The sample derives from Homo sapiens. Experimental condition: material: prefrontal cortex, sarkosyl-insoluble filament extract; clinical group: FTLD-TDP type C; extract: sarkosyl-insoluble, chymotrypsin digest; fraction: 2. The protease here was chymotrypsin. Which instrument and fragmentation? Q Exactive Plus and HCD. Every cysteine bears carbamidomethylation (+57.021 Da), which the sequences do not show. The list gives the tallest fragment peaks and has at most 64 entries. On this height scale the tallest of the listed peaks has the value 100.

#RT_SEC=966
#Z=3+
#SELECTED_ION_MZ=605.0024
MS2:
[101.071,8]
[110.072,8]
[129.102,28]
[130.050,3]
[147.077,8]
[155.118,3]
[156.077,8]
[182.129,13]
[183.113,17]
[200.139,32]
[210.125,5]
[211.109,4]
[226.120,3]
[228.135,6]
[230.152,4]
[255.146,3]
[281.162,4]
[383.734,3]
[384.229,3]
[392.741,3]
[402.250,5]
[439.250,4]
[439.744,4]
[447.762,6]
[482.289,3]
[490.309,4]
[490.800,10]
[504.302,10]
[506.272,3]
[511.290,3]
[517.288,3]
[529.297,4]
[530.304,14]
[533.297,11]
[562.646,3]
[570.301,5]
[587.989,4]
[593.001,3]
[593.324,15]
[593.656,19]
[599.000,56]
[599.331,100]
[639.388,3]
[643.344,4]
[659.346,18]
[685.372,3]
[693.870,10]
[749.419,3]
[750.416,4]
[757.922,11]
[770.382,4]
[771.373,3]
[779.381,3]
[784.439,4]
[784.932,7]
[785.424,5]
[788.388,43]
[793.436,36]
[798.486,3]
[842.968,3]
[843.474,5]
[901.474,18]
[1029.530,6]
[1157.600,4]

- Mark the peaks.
  y1 147.08
y3 402.25
y4 530.30
y5 659.35
y6 788.39
y7 901.47
y8 1029.53
y9 1157.60
y10^2 643.34
y11^2 693.87
y12^2 757.92
y13^2 793.44
y13^3 529.30
y14^2 842.97
b2 228.14
b7^2 392.74
b13^2 784.44
y1-17 130.05
y6-18 770.38
y6-17 771.37
y8-18^2 506.27
y9-18^2 570.30
y13-17^2 784.93
b2-18 210.13
b2-17 211.11
b3-18 281.16
b5-17 511.29
b6-17 639.39
b7-18^2 383.73
b7-17^2 384.23
b8-18^2 447.76
b9-18^2 504.30
a1 101.07
a2 200.14
parent-18^3 599.00
parent-17^3 599.33
int(KT) 230.15
y14^2 isotope 843.47

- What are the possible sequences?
  QVAKTKQQIEEQRVQ (confidence 0.99)